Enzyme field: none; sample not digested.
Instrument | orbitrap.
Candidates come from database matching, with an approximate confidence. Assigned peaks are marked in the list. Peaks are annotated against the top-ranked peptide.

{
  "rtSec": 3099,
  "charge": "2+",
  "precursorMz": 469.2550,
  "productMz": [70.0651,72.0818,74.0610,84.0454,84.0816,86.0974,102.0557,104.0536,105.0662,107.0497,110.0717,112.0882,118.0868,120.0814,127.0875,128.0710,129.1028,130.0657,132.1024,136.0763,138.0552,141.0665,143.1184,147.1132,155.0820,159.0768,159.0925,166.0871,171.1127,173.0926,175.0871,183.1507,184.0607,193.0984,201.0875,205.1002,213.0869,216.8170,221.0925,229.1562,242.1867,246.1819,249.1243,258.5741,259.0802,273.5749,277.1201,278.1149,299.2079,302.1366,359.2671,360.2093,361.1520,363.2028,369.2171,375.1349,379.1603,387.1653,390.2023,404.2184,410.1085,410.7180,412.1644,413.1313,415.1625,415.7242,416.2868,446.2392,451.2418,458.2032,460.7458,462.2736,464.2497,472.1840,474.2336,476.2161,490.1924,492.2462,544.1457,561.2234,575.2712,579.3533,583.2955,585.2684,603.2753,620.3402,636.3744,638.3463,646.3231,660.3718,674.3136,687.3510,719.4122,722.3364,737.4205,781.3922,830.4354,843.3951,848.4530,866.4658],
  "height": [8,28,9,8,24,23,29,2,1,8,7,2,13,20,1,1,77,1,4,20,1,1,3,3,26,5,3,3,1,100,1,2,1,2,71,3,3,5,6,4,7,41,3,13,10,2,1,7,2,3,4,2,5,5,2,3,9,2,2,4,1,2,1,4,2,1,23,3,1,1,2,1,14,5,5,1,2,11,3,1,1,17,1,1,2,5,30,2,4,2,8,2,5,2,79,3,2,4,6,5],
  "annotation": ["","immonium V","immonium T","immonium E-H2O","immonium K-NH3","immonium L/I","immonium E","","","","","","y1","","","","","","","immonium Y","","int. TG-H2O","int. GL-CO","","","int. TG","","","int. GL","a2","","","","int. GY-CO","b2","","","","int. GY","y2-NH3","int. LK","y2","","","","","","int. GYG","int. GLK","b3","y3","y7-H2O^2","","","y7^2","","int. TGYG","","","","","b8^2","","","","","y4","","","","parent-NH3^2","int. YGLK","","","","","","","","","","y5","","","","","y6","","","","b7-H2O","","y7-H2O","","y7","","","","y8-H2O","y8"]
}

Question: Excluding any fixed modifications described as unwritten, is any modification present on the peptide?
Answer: No, nothing to report.

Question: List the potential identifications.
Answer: AETGYGLKV
Estimated probability: 0.99